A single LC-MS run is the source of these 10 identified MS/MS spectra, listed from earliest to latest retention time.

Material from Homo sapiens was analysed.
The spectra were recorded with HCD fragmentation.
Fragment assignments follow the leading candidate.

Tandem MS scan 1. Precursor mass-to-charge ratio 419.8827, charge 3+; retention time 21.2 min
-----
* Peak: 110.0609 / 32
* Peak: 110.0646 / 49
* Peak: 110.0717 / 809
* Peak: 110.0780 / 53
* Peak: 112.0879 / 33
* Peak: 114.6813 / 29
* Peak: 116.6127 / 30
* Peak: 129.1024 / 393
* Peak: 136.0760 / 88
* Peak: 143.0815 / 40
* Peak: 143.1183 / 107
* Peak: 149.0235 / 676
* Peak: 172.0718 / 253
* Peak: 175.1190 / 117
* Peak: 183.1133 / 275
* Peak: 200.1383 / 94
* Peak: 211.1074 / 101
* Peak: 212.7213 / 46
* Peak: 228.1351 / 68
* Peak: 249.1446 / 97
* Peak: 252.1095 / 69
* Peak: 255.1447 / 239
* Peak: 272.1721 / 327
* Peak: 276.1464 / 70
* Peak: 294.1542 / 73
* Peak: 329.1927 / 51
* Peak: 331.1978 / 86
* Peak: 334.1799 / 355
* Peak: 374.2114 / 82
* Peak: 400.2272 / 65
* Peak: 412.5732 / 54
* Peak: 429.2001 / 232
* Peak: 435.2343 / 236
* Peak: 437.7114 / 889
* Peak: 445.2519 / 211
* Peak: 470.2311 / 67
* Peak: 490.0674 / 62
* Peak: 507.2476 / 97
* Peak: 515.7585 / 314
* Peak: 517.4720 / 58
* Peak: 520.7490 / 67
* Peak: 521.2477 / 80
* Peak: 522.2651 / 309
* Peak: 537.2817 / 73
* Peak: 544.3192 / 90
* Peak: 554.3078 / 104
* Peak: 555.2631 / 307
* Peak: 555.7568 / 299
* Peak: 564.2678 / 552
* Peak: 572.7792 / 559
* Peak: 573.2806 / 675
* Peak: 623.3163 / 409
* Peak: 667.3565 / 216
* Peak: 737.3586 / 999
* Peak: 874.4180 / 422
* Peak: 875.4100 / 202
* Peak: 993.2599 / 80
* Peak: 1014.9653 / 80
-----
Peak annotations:
  175.1190 y1 +R
  272.1721 y2 +P
  435.2343 y3 +Y
  522.2651 y4 +S
  623.3163 y5 +T
  737.3586 y6 +N
  874.4180 y7 +H
  437.7114 y7(2+)
  515.7585 y9(2+) +GV
  572.7792 y10(2+) +N
  228.1351 b2 +LN
  255.1447 y2-NH3
  429.2001 y7-NH3(2+)
  507.2476 y9-NH3(2+)
  564.2678 y10-NH3(2+)
  211.1074 b2-NH3
  200.1383 a2
  172.0718 int(NG)
  252.1095 int(HN)
  294.1542 int(GVH)
  110.0717 imm H
  112.0879 imm R-NH3
  136.0760 imm Y
  573.2806 y10(2+) iso1
Proposed sequence: LNGVHNTSYPR
Probability correct: 0.99
Chemical formula: C54H84N18O17

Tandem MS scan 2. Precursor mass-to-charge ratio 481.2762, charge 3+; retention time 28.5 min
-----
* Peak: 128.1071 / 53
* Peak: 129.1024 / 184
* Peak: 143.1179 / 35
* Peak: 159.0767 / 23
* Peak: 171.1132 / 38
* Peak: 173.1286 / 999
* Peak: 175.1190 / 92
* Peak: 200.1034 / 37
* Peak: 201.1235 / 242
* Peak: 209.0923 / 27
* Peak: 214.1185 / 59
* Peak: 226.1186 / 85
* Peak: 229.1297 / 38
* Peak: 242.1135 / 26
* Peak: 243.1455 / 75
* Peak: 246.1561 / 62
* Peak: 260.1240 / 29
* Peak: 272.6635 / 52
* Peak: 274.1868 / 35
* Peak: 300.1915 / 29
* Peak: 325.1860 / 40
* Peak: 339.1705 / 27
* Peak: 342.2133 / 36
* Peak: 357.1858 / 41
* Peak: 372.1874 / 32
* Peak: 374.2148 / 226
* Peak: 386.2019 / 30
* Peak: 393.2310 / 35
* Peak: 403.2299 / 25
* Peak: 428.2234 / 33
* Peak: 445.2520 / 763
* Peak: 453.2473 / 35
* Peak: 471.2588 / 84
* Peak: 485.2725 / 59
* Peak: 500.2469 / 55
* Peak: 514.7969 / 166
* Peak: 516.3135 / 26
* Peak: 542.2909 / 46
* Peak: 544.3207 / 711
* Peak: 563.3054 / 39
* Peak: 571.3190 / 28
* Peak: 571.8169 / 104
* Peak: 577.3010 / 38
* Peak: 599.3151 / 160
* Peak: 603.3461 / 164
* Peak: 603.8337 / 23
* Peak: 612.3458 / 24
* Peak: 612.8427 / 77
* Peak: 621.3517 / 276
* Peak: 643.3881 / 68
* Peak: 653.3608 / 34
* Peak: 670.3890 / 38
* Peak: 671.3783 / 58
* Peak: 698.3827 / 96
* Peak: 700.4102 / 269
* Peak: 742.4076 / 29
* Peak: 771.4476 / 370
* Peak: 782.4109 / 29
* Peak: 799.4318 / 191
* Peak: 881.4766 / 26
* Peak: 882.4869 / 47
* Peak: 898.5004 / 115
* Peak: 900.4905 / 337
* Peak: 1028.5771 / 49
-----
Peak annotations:
  175.1190 y1 +R
  246.1561 y2 +A
  374.2148 y3 +Q
  445.2520 y4 +A
  544.3207 y5 +V
  272.6635 y5(2+)
  643.3881 y6 +V
  700.4102 y7 +G
  771.4476 y8 +A
  900.4905 y9 +E
  1028.5771 y10 +K
  514.7969 y10(2+)
  671.3783 b5
  742.4076 b6 +A
  799.4318 b7 +G
  898.5004 b8 +V
  229.1297 y2-NH3
  357.1858 y3-NH3
  428.2234 y4-NH3
  882.4869 y9-H2O
  653.3608 b5-H2O
  782.4109 b7-NH3
  881.4766 b8-NH3
  129.1024 a1
  143.1179 int(VA-CO)
  171.1132 int(VA)
  200.1034 int(AQ)
  386.2019 int(KEAG)
Proposed sequence: [+43.0058]-LKEKEAGVVAQAR
Probability correct: 0.99
Chemical formula: C61H108N20O20

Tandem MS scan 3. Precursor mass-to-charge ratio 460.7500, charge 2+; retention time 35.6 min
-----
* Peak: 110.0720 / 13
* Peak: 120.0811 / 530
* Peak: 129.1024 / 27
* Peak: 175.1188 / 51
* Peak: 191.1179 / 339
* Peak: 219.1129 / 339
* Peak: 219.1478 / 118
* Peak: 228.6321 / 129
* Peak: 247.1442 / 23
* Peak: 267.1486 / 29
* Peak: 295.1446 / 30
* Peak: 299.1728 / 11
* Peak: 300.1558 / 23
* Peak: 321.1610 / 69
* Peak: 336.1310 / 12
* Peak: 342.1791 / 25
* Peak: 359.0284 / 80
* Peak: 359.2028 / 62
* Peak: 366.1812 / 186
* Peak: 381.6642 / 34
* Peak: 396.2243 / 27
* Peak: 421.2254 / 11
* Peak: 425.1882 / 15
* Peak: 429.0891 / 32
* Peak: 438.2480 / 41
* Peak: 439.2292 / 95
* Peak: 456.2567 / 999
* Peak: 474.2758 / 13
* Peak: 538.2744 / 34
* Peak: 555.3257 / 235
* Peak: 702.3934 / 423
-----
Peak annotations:
  175.1188 y1 +R
  359.2028 y3 +PS
  456.2567 y4 +P
  228.6321 y4(2+)
  555.3257 y5 +V
  702.3934 y6 +F
  219.1129 b2 +AF
  366.1812 b3 +F
  342.1791 y3-NH3
  438.2480 y4-H2O
  439.2292 y4-NH3
  191.1179 a2
  219.1478 int(FV-CO)
  247.1442 int(FV)
  267.1486 int(FF-CO)
  295.1446 int(FF)
  120.0811 imm F
Proposed sequence: AFFVPPSR
Probability correct: 0.90
Chemical formula: C45H65N11O10

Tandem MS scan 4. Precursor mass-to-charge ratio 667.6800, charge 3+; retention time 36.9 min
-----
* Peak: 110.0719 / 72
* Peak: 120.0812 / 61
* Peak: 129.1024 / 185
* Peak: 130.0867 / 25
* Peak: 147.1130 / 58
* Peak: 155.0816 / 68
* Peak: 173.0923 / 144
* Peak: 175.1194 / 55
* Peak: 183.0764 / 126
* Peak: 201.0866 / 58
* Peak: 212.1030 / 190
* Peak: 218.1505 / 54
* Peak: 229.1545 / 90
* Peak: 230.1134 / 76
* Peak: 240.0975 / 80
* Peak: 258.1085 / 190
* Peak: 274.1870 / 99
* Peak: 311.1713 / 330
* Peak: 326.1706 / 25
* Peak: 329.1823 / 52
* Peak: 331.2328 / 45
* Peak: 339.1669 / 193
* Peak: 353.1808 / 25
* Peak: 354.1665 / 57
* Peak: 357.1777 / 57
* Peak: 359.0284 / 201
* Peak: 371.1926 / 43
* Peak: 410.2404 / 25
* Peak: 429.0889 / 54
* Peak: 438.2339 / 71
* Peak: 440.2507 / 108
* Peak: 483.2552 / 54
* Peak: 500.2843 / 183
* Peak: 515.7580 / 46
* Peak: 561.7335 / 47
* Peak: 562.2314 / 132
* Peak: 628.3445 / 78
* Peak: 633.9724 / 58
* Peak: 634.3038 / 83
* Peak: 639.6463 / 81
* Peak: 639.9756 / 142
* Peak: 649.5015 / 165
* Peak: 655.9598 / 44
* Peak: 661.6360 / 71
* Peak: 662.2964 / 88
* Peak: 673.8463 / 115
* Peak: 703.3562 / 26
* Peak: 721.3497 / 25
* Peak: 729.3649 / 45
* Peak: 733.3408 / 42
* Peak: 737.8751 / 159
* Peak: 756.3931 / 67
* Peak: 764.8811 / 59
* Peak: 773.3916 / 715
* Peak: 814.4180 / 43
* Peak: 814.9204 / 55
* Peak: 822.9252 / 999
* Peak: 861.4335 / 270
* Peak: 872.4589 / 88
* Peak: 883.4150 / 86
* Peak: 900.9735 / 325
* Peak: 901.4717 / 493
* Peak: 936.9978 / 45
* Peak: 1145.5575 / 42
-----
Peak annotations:
  737.8751 y12(2+)
  773.3916 y13(2+) +A
  822.9252 y14(2+) +V
  872.4589 y15(2+) +V
  900.9735 y16(2+) +G
  201.0866 b2 +EA
  258.1085 b3 +G
  357.1777 b4 +V
  729.3649 y12-NH3(2+)
  764.8811 y13-NH3(2+)
  814.4180 y14-NH3(2+)
  183.0764 b2-H2O
  240.0975 b3-H2O
  339.1669 b4-H2O
  438.2339 b5-H2O
  901.4717 b17-H2O(2+)
  173.0923 a2
  230.1134 a3
  329.1823 a4
  371.1926 int(VAQ[+0.9840]A)
  110.0719 imm H
  814.9204 y14-NH3(2+) iso1
Proposed sequence: EAGVVAQ[+0.9840]ARSVLAWHSRY
Probability correct: 0.90
Chemical formula: C89H137N27O26

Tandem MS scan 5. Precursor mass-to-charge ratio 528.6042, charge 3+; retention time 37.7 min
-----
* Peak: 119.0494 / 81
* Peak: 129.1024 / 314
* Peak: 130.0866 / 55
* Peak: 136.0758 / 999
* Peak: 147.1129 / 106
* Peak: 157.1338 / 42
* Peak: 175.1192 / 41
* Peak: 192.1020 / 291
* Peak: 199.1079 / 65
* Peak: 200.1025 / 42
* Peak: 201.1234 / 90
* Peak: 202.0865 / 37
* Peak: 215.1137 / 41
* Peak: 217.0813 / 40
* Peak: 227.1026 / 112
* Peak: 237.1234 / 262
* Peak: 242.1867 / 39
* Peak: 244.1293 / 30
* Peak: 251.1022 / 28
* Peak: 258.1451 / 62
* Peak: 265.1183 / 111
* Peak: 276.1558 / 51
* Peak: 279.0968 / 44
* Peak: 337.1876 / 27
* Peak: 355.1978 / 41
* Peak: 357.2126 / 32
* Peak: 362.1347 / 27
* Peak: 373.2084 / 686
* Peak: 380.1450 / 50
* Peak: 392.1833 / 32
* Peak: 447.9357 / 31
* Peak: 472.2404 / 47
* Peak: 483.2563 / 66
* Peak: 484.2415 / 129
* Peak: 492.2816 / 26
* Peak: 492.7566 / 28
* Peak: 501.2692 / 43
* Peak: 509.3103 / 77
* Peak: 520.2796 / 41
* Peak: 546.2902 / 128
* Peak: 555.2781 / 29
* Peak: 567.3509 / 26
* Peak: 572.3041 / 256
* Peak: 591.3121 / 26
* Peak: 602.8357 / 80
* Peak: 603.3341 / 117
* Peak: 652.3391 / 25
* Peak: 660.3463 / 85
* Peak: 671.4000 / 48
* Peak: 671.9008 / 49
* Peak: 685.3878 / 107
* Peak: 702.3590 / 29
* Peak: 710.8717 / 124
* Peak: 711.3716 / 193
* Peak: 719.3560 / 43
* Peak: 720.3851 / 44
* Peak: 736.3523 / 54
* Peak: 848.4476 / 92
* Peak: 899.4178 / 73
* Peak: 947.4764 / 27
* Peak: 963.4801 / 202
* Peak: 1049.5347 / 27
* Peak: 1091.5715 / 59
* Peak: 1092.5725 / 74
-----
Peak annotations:
  147.1129 y1 +K
  276.1558 y2 +E
  373.2084 y3 +P
  501.2692 y4 +Q
  572.3041 y5 +A
  685.3878 y6 +L
  848.4476 y7 +Y
  963.4801 y8 +D
  1091.5715 y9 +K
  546.2902 y9(2+)
  602.8357 y10(2+) +I
  660.3463 y11(2+) +D
  710.8717 y12(2+) +T
  265.1183 b2 +YT
  380.1450 b3 +D
  736.3523 b6 +IKD
  899.4178 b7 +Y
  719.3560 b12(2+)
  129.1024 y1-H2O
  130.0866 y1-NH3
  258.1451 y2-H2O
  355.1978 y3-H2O
  483.2563 y4-H2O
  484.2415 y4-NH3
  555.2781 y5-NH3
  702.3590 y12-NH3(2+)
  362.1347 b3-H2O
  237.1234 a2
  199.1079 int(PE-CO)
  200.1025 int(AQ)
  217.0813 int(TD)
  227.1026 int(PE)
  242.1867 int(IK)
  244.1293 int(KD)
  251.1022 int(DY-CO)
  279.0968 int(DY)
  357.2126 int(DIK)
  392.1833 int(DYL)
  472.2404 int(DIKD)
  520.2796 int(IKDY)
  136.0758 imm Y
  603.3341 y10(2+) iso1
  711.3716 y12(2+) iso1
  1092.5725 y9 iso1
Proposed sequence: YTDIKDYLAQPEK
Probability correct: 0.99
Chemical formula: C72H110N16O24

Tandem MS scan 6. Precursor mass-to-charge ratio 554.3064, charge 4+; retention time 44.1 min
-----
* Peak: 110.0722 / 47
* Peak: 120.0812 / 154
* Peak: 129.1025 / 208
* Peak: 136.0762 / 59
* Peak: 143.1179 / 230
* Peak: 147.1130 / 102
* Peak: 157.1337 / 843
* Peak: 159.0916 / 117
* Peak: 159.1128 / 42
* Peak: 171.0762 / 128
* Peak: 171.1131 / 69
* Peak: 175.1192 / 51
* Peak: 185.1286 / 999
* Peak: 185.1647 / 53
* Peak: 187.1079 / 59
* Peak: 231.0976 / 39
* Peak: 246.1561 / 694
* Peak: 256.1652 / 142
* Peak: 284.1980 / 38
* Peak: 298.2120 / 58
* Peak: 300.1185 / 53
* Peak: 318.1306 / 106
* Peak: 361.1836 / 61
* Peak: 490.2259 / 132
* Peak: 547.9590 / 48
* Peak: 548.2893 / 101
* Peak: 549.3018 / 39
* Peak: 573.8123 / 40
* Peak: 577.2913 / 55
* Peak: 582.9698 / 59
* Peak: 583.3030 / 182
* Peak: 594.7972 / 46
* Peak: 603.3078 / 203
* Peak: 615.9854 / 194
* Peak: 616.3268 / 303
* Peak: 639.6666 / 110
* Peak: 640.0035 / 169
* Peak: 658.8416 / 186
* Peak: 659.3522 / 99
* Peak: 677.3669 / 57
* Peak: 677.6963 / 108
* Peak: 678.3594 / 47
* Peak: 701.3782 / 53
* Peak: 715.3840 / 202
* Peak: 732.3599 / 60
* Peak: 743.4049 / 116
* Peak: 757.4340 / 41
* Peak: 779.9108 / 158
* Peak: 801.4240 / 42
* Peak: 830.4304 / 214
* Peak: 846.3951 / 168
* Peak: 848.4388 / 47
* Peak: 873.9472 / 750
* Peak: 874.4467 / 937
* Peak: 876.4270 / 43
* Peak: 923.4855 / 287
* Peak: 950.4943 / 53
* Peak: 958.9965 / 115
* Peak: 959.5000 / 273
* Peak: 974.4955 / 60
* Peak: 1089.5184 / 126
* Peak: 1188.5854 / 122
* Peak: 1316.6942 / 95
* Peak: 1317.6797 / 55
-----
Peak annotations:
  175.1192 y1 +R
  246.1561 y2 +A
  361.1836 y3 +D
  490.2259 y4 +E
  603.3078 y5 +I
  732.3599 y6 +E
  846.3951 y7 +N
  974.4955 y8 +K
  1089.5184 y9 +D
  1188.5854 y10 +V
  594.7972 y10(2+)
  1316.6942 y11 +K
  658.8416 y11(2+)
  715.3840 y12(2+) +I
  779.9108 y13(2+) +E
  830.4304 y14(2+) +T
  873.9472 y15(2+) +S
  582.9698 y15(3+)
  923.4855 y16(2+) +V
  615.9854 y16(3+)
  958.9965 y17(2+) +A
  639.6666 y17(3+)
  677.3669 y18(3+) +L
  185.1286 b2 +LA
  298.2120 b3 +L
  950.4943 y17-NH3(2+)
  157.1337 a2
  143.1179 int(AV-CO)
  159.1128 int(VS-CO)
  171.1131 int(AV)
  187.1079 int(VS)
  231.0976 int(TE)
  256.1652 int(ALA)
  284.1980 int(LAV)
  300.1185 int(STE-H2O)
  318.1306 int(STE)
  640.0035 y17(3+) iso1
  677.6963 y18(3+) iso1
  874.4467 y15(2+) iso1
Proposed sequence: LALAVSTEIKVDKNEIEDAR
Probability correct: 0.99
Chemical formula: C95H164N26O34

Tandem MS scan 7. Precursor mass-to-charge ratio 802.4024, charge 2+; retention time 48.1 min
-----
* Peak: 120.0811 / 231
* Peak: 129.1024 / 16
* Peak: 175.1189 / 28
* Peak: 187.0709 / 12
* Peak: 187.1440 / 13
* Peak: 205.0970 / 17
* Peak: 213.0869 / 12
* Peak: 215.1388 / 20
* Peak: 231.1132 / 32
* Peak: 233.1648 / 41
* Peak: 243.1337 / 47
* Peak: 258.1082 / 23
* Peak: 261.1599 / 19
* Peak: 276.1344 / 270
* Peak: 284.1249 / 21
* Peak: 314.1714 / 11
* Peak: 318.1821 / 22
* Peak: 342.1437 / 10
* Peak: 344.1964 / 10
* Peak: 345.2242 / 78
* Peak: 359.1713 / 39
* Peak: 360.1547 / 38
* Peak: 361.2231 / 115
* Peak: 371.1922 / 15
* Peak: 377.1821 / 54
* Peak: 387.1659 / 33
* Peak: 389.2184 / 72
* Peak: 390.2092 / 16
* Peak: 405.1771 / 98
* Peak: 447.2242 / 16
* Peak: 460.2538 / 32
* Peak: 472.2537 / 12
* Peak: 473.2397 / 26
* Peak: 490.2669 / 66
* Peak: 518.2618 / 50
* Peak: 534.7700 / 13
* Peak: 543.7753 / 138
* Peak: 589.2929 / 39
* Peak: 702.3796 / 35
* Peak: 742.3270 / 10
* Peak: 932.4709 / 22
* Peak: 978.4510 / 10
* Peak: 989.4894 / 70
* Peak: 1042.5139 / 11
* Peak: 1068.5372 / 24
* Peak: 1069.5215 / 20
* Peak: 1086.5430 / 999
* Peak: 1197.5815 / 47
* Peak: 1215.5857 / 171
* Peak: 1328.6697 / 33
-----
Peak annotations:
  175.1189 y1 +R
  345.2242 y3 +AV
  460.2538 y4 +D
  589.2929 y5 +E
  702.3796 y6 +I
  932.4709 y8 +ET
  989.4894 y9 +G
  1086.5430 y10 +P
  543.7753 y10(2+)
  1215.5857 y11 +E
  1328.6697 y12 +I
  276.1344 b3 +AGF
  389.2184 b4 +I
  518.2618 b5 +E
  1068.5372 y10-H2O
  1069.5215 y10-NH3
  534.7700 y10-H2O(2+)
  1197.5815 y11-H2O
  361.2231 a4
  490.2669 a5
  187.0709 int(GE)
  187.1440 int(TI-CO)
  205.0970 int(GF)
  215.1388 int(TI)
  233.1648 int(FI-CO)
  243.1337 int(IE)
  261.1599 int(FI)
  284.1249 int(EPG)
  318.1821 int(GFI)
  447.2242 int(GFIE)
  120.0811 imm F
Proposed sequence: AGFIEPGETIEDAVR
Probability correct: 0.99
Chemical formula: C70H110N18O25

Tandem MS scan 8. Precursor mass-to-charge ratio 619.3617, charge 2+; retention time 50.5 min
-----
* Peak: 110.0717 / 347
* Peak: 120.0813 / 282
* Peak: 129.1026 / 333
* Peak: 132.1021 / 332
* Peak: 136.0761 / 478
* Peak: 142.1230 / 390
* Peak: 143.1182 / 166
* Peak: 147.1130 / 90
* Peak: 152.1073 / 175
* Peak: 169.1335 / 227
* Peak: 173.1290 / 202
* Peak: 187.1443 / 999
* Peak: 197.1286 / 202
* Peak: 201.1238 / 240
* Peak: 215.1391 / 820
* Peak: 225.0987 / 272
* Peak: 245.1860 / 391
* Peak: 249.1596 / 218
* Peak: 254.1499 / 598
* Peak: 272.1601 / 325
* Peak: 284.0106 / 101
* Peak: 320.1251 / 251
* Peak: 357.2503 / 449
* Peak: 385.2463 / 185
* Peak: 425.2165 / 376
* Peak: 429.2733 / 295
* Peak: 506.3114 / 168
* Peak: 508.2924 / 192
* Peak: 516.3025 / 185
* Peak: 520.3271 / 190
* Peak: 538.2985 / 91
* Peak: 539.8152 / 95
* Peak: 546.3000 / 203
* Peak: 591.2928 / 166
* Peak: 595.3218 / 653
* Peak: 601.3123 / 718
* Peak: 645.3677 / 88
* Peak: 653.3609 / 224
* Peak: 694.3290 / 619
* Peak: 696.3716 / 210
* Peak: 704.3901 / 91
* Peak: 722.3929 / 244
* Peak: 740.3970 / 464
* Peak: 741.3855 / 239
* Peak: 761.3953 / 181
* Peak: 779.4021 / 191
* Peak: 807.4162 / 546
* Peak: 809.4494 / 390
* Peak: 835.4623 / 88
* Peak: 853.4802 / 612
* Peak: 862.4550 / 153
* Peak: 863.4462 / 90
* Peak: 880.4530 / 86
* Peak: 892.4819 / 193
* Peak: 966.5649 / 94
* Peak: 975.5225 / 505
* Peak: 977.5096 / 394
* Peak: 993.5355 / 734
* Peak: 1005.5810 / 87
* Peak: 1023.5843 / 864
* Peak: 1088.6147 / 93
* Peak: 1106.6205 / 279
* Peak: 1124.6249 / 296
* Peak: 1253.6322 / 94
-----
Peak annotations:
  132.1021 y1 +L
  245.1860 y2 +L
  429.2733 y4 +PS
  516.3025 y5 +S
  653.3609 y6 +H
  740.3970 y7 +S
  853.4802 y8 +L
  966.5649 y9 +I
  1023.5843 y10 +G
  1124.6249 y11 +T
  215.1391 b2 +LT
  272.1601 b3 +G
  385.2463 b4 +I
  809.4494 b8
  993.5355 b10 +PS
  1106.6205 b11 +L
  835.4623 y8-H2O
  1005.5810 y10-H2O
  197.1286 b2-H2O
  254.1499 b3-H2O
  975.5225 b10-H2O
  1088.6147 b11-H2O
  187.1443 a2
  357.2503 a4
  173.1290 int(LS-CO)
  201.1238 int(LS)
  225.0987 int(SH)
  425.2165 int(LSHS)
  110.0717 imm H
Proposed sequence: LTGILSHSPSLL
Probability correct: 0.99
Chemical formula: C56H96N14O17

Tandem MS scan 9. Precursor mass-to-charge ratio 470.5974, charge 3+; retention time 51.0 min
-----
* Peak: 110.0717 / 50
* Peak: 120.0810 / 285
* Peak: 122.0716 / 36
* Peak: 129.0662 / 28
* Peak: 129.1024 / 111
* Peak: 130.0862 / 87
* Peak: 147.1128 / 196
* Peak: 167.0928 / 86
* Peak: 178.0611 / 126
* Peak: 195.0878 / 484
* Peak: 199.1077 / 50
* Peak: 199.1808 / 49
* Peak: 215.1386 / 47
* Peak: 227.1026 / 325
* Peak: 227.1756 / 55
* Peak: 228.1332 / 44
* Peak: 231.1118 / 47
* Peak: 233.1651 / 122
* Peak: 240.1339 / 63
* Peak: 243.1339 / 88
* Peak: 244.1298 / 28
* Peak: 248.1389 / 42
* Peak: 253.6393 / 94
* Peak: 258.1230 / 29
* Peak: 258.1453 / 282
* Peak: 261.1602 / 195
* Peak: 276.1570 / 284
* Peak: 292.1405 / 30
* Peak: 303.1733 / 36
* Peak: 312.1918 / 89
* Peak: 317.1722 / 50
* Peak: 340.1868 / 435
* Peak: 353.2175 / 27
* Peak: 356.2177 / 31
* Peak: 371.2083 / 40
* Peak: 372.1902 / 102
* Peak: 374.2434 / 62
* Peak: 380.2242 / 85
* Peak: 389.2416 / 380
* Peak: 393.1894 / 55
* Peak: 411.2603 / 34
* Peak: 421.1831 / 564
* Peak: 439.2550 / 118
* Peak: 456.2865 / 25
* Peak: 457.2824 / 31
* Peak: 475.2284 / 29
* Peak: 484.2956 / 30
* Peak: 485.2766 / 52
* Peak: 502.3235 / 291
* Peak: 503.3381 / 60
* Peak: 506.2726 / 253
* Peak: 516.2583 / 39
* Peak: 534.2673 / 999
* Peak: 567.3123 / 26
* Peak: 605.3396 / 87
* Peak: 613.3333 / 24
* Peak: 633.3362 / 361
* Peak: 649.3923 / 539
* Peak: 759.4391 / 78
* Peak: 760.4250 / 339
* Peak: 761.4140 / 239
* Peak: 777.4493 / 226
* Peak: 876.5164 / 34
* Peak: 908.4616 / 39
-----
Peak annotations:
  147.1128 y1 +K
  276.1570 y2 +E
  389.2416 y3 +L
  502.3235 y4 +L
  649.3923 y5 +F
  777.4493 y6 +Q
  876.5164 y7 +V
  195.0878 b2 +GH
  292.1405 b3 +P
  421.1831 b4 +E
  534.2673 b5 +I
  633.3362 b6 +V
  317.1722 b6(2+)
  908.4616 b8 +QF
  129.1024 y1-H2O
  130.0862 y1-NH3
  258.1453 y2-H2O
  759.4391 y6-H2O
  760.4250 y6-NH3
  380.2242 y6-H2O(2+)
  516.2583 b5-H2O
  167.0928 a2
  393.1894 a4
  506.2726 a5
  605.3396 a6
  199.1077 int(PE-CO)
  199.1808 int(LL-CO)
  215.1386 int(EI-CO)
  227.1026 int(PE)
  227.1756 int(LL)
  228.1332 int(VQ)
  233.1651 int(FL-CO)
  243.1339 int(EI)
  261.1602 int(FL)
  340.1868 int(PEI)
  356.2177 int(LLE)
  374.2434 int(FLL)
  439.2550 int(PEIV)
  567.3123 int(PEIVQ)
  110.0717 imm H
  120.0810 imm F
Proposed sequence: GHPEIVQFLLEK
Probability correct: 0.99
Chemical formula: C66H104N16O18

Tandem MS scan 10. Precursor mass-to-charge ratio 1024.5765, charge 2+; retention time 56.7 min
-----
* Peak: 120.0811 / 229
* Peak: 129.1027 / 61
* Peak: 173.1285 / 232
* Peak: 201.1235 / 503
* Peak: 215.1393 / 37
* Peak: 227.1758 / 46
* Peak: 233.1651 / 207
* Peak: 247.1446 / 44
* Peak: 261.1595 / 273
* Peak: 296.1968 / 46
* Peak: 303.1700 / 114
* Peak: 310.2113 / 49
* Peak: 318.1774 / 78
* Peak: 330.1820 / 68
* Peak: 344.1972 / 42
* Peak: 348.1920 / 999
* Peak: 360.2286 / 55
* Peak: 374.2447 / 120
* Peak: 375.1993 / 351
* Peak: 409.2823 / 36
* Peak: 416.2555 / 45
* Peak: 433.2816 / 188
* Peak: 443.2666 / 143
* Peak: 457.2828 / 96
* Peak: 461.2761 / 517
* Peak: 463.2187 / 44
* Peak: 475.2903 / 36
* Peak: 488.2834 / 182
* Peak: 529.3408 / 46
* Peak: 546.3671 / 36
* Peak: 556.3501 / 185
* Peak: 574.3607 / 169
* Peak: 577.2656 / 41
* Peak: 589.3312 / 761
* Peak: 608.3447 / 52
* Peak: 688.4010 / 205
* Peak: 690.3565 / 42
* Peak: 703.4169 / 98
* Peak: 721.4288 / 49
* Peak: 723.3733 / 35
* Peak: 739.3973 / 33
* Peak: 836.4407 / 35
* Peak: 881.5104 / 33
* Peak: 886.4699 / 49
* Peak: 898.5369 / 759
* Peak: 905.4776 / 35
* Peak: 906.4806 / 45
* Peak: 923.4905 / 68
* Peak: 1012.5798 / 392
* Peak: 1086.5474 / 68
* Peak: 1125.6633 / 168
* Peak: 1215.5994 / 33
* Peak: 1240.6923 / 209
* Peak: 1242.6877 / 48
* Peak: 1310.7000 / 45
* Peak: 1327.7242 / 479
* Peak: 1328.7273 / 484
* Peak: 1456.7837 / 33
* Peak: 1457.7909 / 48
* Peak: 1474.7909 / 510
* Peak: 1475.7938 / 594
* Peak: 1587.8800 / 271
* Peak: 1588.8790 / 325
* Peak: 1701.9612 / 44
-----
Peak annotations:
  261.1595 y2 +NK
  318.1774 y3 +G
  375.1993 y4 +G
  488.2834 y5 +L
  589.3312 y6 +T
  688.4010 y7 +V
  898.5369 y9 +PL
  1012.5798 y10 +N
  1125.6633 y11 +L
  1240.6923 y12 +D
  1327.7242 y13 +S
  1474.7909 y14 +F
  1587.8800 y15 +L
  201.1235 b2 +TV
  348.1920 b3 +F
  461.2761 b4 +I
  574.3607 b5 +L
  721.4288 b6 +F
  923.4905 b8 +SD
  129.1027 y1-H2O
  881.5104 y9-NH3
  1310.7000 y13-NH3
  1456.7837 y14-H2O
  330.1820 b3-H2O
  443.2666 b4-H2O
  556.3501 b5-H2O
  703.4169 b6-H2O
  905.4776 b8-H2O
  173.1285 a2
  433.2816 a4
  546.3671 a5
  215.1393 int(TL)
  227.1758 int(IL)
  247.1446 int(VF)
  310.2113 int(PLV)
  360.2286 int(VFI)
  374.2447 int(FIL)
  463.2187 int(LFSD)
  120.0811 imm F
  1328.7273 y13 iso1
  1457.7909 y14-H2O iso1
  1475.7938 y14 iso1
  1588.8790 y15 iso1
Proposed sequence: TVFILFSDLNPLVTLGGNK
Probability correct: 0.99
Chemical formula: C96H154N22O27